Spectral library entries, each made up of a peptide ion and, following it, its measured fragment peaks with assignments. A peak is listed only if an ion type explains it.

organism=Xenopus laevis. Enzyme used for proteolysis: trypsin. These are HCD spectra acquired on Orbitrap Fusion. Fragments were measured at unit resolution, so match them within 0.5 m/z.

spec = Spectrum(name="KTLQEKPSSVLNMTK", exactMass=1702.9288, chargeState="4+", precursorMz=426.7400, mz_values=[129.07, 147.04, 248.14, 379.21, 476.12, 493.08, 500.34, 606.24, 617.37, 728.36, 729.40, 738.29], intensity_values=[100, 21, 15, 8, 9, 17, 8, 8, 8, 4, 2, 3], annotation=["y1-H2O", "y1", "y2", "y3", "y4-NH3", "y4", "b9^2", "y5", "y11^2", "b6", "b6 13C", "y13^2"])
Match probability: 0.99

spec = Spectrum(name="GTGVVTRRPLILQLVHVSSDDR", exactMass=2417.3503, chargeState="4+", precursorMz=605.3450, mz_values=[175.07, 290.10, 408.29, 492.10, 579.24, 583.40, 614.38, 678.19, 696.58, 710.49, 739.01, 753.00, 754.10, 802.65, 810.46, 815.32, 871.16, 1138.59], intensity_values=[25, 38, 15, 11, 44, 33, 16, 37, 28, 24, 22, 37, 39, 100, 20, 24, 20, 3], annotation=["y1", "y2", "y7^2", "y4", "y5", "y15^3", "b17^3", "y6", "b13^2", "b20^3", "y13-H2O^2", "b14^2", "y20^3", "b15^2", "b8-NH3", "y7", "b16^2", "y10-NH3"])
Match probability: 0.99

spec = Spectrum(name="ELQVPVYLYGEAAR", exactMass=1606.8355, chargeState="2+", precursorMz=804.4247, mz_values=[136.02, 175.08, 215.13, 225.17, 317.14, 353.12, 371.13, 372.11, 446.20, 452.20, 470.12, 503.22, 504.35, 569.88, 779.26, 780.27, 1041.42, 1042.46, 1121.51, 1122.51, 1138.46, 1139.45, 1237.50, 1238.50, 1365.61, 1366.59], intensity_values=[3, 3, 6, 9, 3, 28, 28, 6, 2, 3, 3, 4, 1, 5, 4, 2, 3, 2, 3, 1, 100, 66, 8, 7, 2, 2], annotation=["imm(Y)", "y1", "a2", "b2-H2O", "y3", "b3-H2O", "b3", "b3 13C", "y4", "b4-H2O", "b4", "y5", "y5 13C", "y10^2", "y7", "y7 13C", "y9", "y9 13C", "y10-NH3", "y10-NH3 13C", "y10", "y10 13C", "y11", "y11 13C", "y12", "y12 13C"])
Match probability: 0.99

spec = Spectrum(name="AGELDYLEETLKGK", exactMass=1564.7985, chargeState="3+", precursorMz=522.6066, mz_values=[129.14, 136.08, 147.09, 187.07, 258.06, 332.19, 445.23, 459.38, 468.19, 654.90, 681.93, 804.44, 805.49, 917.53, 918.61, 1080.59, 1121.45, 1195.58, 1401.61], intensity_values=[100, 58, 60, 75, 38, 26, 18, 26, 22, 32, 22, 42, 19, 33, 11, 15, 4, 13, 3], annotation=["b2 or y1-H2O", "imm(Y)", "y1", "y2-NH3", "b3", "y3", "y4", "y8^2", "b5-H2O", "y11^2", "b12^2", "y7", "y7 13C", "y8", "y8 13C", "y9", "b10", "y10", "b13-H2O"])
Match probability: 0.99